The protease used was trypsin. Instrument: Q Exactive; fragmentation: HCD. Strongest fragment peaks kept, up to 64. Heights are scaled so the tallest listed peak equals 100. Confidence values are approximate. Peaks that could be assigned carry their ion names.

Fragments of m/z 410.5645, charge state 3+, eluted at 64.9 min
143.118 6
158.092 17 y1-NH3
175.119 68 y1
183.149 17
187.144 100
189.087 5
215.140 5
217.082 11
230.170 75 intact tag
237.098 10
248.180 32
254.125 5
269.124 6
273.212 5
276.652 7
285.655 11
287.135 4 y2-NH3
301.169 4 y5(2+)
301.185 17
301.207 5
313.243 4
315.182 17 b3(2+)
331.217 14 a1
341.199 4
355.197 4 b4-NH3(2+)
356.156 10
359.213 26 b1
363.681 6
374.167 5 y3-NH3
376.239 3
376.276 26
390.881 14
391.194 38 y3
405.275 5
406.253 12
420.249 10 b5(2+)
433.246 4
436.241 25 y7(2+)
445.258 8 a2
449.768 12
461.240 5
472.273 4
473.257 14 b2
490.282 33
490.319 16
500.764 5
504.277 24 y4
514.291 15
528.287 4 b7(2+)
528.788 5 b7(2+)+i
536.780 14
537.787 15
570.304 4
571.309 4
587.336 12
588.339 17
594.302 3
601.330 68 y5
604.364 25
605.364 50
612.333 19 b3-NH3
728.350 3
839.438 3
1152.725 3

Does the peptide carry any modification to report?
Yes, report a TMT 6/10/11-plex tag on the N-terminus.

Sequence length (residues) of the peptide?
It has 8 residues.

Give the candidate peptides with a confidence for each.
(tmt)-ENRPISER (99%)

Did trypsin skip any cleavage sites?
The peptide contains none.

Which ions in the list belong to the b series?
b1, b2, b3, b5 and b7.

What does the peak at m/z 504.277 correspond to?
The ion observed at m/z 504.277 is y4. It represents the last 4 residues (ISER), charge 1+.

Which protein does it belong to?
Dedicator of cytokinesis protein 4 (DOCK4, Q8N1I0), residues 229 to 236.